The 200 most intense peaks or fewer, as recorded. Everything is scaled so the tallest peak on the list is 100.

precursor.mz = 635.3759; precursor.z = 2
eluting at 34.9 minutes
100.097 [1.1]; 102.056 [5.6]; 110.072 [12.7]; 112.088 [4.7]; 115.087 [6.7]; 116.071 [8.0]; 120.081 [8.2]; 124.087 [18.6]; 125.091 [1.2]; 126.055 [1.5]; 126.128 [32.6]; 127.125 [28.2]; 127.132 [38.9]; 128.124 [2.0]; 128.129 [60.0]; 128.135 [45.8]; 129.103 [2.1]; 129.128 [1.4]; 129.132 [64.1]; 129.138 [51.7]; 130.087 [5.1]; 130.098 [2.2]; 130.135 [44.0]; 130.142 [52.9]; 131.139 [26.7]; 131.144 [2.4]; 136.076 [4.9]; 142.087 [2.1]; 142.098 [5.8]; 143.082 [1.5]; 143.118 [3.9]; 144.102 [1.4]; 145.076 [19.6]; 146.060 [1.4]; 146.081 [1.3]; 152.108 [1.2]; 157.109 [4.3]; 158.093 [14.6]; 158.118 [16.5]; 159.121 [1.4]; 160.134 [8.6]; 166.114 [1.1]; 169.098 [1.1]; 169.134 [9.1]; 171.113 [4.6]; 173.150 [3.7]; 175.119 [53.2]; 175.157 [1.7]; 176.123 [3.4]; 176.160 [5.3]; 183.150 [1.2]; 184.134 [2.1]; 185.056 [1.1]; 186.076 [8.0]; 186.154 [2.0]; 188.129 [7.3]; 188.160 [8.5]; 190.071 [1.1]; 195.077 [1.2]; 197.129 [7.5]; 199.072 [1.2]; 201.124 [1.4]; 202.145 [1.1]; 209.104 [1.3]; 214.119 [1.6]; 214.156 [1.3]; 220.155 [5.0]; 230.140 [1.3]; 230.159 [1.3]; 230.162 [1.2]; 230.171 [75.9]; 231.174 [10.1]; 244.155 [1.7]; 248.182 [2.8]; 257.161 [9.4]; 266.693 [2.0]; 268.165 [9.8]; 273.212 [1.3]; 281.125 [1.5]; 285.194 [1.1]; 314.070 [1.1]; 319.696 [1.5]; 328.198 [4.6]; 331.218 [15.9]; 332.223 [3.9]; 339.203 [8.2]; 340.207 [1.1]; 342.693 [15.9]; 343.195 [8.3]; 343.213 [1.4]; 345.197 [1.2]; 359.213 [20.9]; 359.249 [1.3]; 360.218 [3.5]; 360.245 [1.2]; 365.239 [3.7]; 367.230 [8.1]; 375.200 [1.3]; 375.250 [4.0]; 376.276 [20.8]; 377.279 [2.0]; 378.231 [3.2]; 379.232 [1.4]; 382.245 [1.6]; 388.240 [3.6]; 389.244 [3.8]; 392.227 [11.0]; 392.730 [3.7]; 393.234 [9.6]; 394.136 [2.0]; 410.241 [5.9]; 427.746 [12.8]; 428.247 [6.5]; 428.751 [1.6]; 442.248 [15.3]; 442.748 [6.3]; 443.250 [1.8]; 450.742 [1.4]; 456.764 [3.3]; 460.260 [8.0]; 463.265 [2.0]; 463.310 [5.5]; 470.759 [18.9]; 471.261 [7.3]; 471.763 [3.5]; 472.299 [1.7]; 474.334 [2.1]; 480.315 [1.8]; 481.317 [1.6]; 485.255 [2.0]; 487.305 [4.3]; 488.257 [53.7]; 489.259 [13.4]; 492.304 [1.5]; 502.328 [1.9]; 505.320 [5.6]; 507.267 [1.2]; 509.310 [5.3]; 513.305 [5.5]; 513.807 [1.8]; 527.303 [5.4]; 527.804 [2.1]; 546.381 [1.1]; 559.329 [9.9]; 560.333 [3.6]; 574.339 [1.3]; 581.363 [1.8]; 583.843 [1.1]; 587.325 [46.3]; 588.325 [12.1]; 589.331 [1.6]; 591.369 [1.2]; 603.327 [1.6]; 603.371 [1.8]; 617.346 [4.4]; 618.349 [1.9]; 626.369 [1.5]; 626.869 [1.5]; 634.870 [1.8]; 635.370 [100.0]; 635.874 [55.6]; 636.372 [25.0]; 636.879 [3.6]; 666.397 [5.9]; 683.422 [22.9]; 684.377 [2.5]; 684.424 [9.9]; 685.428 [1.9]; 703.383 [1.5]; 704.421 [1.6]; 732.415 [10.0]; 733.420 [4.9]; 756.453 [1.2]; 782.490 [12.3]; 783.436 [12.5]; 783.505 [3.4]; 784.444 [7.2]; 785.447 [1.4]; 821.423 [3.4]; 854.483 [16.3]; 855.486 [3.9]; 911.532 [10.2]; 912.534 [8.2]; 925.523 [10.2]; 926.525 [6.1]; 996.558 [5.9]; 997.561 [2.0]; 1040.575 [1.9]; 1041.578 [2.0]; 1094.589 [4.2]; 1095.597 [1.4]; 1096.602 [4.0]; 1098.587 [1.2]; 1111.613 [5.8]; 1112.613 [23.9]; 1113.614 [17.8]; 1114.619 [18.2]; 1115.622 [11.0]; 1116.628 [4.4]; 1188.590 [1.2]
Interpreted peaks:
  175.119 y1
  487.305 y5
  244.155 y5(2+)
  683.422 y7
  782.490 y8
  911.532 y9
  359.213 b1
  488.257 b2
  587.325 b3
  684.377 b4
  854.483 b6
  925.523 b7
  996.558 b8
  157.109 y1-H2O
  158.093 y1-NH3
  257.161 y2-NH3
  328.198 y3-NH3
  666.397 y7-NH3
  331.218 a1
  460.260 a2
  559.329 a3
  626.369 prec-H2O(2+)
  635.370 prec(2+)
  214.119 int. AAA
  268.165 int. PVA
  339.203 int. PVAA
  410.241 int. PVAAA
  509.310 int. PVAAAV
  102.056 immonium E
  112.088 immonium R-NH3
  230.171 whole tag
  126.128 reporter ion
  127.125 reporter ion
  127.132 reporter ion
  128.124 reporter ion
  128.129 reporter ion
  128.135 reporter ion
  129.128 reporter ion
  129.132 reporter ion
  129.138 reporter ion
  130.135 reporter ion
  130.142 reporter ion
  131.139 reporter ion
  131.144 reporter ion
  176.123 y1 isotope
  231.174 whole tag isotope
  332.223 a1 isotope
  340.207 int. PVAA isotope
  360.218 b1 isotope
  489.259 b2 isotope
  560.333 a3 isotope
  588.325 b3 isotope
  589.331 b3 2nd isotope
  626.869 prec-H2O(2+) isotope
  635.874 prec(2+) isotope
  636.372 prec(2+) 2nd isotope
  636.879 prec(2+) 3rd isotope
  684.424 y7 isotope
  685.428 y7 2nd isotope
  855.486 b6 isotope
  912.534 y9 isotope
  926.525 b7 isotope
  997.561 b8 isotope
Rank 1: [+229.1629]-EEVPVAAAVR 0.99
Mods: a TMT 6/10/11-plex tag on the N-terminus
Chemical formula: C53[13C]4H97N14[15N]O17
Monoisotopic mass: 1268.7291 Da
Error: +6.4 ppm
Matched intensity: 65%
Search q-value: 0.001
Protein match: Codanin-1 (Cdan1, Q8CC12)
Location: 11-20
Observed mass: 1268.737 Da
Residues whose order the peaks leave open: none

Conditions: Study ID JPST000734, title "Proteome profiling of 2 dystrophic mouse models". organism=Mus musculus. Sample conditions: strain: C57BL/6 background; material: tibialis anterior muscle; health: mixed: healthy and Duchenne muscular dystrophy models; multiplexed genotypes: wild type, mdx, mdx52 (3 mice each); fraction: IEF fraction 43. Enzymatic digestion was performed using trypsin. The instrument in this experiment was Q Exactive; ions were fragmented by HCD.